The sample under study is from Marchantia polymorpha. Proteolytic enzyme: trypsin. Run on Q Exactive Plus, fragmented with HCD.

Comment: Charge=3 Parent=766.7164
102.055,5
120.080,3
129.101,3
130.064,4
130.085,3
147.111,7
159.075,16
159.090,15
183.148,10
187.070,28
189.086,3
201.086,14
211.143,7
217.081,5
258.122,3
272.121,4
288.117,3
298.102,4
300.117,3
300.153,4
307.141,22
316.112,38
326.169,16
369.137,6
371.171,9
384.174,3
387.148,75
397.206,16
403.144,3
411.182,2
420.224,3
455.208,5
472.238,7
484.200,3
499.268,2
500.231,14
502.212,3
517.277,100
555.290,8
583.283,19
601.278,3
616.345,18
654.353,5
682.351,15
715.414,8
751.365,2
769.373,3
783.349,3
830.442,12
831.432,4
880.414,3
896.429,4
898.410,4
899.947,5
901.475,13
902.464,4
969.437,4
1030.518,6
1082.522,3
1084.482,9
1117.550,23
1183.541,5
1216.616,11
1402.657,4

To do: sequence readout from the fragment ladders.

Precursor m/z 766.7164, charge 3+, neutral mass 2297.127 Da.

With water plus a proton (19.018) as the starting point, the y ladder from the C-terminus reads:
y1 147.111: +128.093 = K
y2 307.141: +160.030 = C(+57.02)
y3 420.224: +113.083 = L/I
y4 517.277: +97.053 = P
y5 616.345: +99.068 = V
y6 715.414: +99.069 = V
y7 830.442: +115.028 = D
y8 901.475: +71.033 = A
y9 1030.518: +129.043 = E
y10 1117.550: +87.032 = S
y11 1216.616: +99.066 = V
Whole peptide (MH+) minus the last y ion: 1081.52 = residues not identified by this step

The b series is read from the N-terminus and starts from a proton (1.007):
b 187.070: +186.063 = perhaps W, or A + D, or E + G (order unknown)
b 316.112: +129.042 = E
b 387.148: +71.036 = A
b 500.231: +113.083 = L/I
b 896.429: +396.198 = residues not identified by this step

Across the two ladders, b 896.429 to the complement of y 1216.616: 186.10 = W

So far the sequence reads [186.063 Da]EAL[396.198 Da]WVSEADVVPLC[Carbamidomethyl]K, with masses in place of the unread parts. Mass does not tell L from I, so L stands for either.

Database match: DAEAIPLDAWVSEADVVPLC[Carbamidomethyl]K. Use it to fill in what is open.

DA accounts for the 186.063 gap (calc. 186.064).
PLDA accounts for the 396.198 gap (calc. 396.201).
Peptide mass: 2297.125 Da (calculated).

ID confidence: confident, 99%
Peak annotations:
* 147.11 = y1
* 307.14 = y2
* 420.22 = y3
* 517.28 = y4
* 616.35 = y5
* 715.41 = y6
* 830.44 = y7
* 901.48 = y8
* 1030.52 = y9
* 1117.55 = y10
* 1216.62 = y11
* 899.95 = y16 2+
* 187.07 = b2
* 316.11 = b3
* 387.15 = b4
* 500.23 = b5
* 896.43 = b9
* 129.10 = y1-H2O
* 130.09 = y1-NH3
* 499.27 = y4-H2O
* 298.10 = b3-H2O
* 369.14 = b4-H2O
* 159.08 = a2
* 288.12 = a3
* 472.24 = a5
* 183.15 = internal IP-CO
* 189.09 = internal SE-CO
* 201.09 = internal AE
* 211.14 = internal IP
* 217.08 = internal SE
* 258.12 = internal AW
* 272.12 = internal AEA
* 300.15 = internal LDA
* 326.17 = internal PLD
* 371.17 = internal PLC[Carbamidomethyl]
* 397.21 = internal PLDA
* 403.14 = internal SEAD
* 583.28 = internal PLDAW
* 682.35 = internal PLDAWV
* 102.06 = imm(E)
* 159.09 = imm(W)